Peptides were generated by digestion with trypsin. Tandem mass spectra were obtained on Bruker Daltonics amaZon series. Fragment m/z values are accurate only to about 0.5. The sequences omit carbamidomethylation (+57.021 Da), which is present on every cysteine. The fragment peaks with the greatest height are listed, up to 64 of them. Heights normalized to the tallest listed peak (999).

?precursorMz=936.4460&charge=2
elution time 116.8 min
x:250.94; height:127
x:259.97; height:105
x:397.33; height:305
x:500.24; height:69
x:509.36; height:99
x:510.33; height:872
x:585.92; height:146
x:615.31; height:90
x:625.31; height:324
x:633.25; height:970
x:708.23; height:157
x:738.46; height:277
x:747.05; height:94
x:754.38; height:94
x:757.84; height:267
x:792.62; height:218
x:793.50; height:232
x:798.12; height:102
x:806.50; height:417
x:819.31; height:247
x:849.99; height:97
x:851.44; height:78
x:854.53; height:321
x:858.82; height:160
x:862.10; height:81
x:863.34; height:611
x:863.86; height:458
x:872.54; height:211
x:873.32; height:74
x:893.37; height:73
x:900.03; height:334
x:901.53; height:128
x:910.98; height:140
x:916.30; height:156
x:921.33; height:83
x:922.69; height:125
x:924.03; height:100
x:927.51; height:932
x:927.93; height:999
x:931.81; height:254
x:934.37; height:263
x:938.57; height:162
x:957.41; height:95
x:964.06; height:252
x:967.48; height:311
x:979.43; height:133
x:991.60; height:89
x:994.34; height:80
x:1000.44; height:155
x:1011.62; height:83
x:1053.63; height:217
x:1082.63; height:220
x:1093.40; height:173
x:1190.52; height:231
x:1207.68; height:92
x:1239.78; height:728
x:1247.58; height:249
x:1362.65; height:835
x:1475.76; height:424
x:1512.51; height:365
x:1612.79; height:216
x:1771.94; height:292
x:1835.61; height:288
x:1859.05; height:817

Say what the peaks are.
397.33 y3, 510.33 y4, 625.31 y5, 738.46 y6, 851.44 y7, 938.57 y8, 1053.63 y9, 1239.78 y10, 633.25 b5, 819.31 b6, 934.37 b7, 1247.58 b10, 1362.65 b11, 1475.76 b12, 863.34 b14++, 862.10 y14-H2O++, 500.24 b4-H2O, 615.31 b5-H2O, 916.30 b7-H2O, 798.12 y13-H2O++ or b13-H2O++, 1612.79 y13 or b13, 927.93 precursor-H2O++

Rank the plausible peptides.
1) MKEEDWDSIIDIHLK | strong

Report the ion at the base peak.
What appears at m/z 927.93 is precursor-H2O++, namely the whole peptide after loss of water.

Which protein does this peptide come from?
BzdZ: predicted dehydrogenase (bzdZ, K0NHX5), residues 102 to 116.